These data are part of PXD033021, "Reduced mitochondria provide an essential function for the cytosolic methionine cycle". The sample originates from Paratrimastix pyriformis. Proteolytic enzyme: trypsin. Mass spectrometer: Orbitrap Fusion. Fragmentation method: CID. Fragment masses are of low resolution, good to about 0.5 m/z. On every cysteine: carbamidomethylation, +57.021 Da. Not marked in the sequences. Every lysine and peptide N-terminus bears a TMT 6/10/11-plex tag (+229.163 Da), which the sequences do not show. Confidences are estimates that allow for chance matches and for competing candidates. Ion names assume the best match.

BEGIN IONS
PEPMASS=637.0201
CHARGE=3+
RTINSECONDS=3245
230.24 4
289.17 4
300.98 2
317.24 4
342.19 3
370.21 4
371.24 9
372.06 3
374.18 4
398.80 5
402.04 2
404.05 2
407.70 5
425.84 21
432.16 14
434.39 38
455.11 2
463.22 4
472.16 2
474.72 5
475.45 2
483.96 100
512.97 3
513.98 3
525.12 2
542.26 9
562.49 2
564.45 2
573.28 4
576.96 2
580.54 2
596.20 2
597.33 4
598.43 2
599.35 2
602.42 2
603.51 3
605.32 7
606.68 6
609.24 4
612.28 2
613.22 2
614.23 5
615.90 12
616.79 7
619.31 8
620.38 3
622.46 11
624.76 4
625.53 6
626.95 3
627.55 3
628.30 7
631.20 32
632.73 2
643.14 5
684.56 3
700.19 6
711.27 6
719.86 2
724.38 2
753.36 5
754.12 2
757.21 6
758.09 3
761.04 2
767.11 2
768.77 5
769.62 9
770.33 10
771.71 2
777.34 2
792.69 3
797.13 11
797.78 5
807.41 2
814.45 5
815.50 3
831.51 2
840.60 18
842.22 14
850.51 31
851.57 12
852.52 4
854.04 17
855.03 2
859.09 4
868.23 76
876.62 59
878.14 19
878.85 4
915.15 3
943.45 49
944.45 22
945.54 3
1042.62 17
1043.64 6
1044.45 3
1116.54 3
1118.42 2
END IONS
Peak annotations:
mz,ion
371.24,y3+ +PVR
434.39,y8++
483.96,y9++ +V
605.32,y12++ +GGE
719.86,y15++ +ATG
797.13,y17++ +GP
317.24,b1+ +S
374.18,b2+ +G
542.26,b4+ +PA
814.45,b8+
943.45,b9+ +E
1042.62,b10+ +V
868.23,b17++
850.51,y8-NH3+
289.17,a1+
770.33,y7+ or b15++
631.20,parent-H2O+++
815.50,b8+ M+1
851.57,y8-NH3+ M+1
944.45,b9+ M+1
1043.64,b10+ M+1
Possible peptides:
1) SGPATGGGEVPGVSRPVR	0.99
Formula: C78[13C]4H138N25[15N]O26 | Error: +0.2 ppm | Source protein: Fucosyltransferase (PAPYR_7480, A0ABQ8UEJ2) | Residues: 239-256 | Taxon: Paratrimastix pyriformis | Measured neutral mass: 1908.038 Da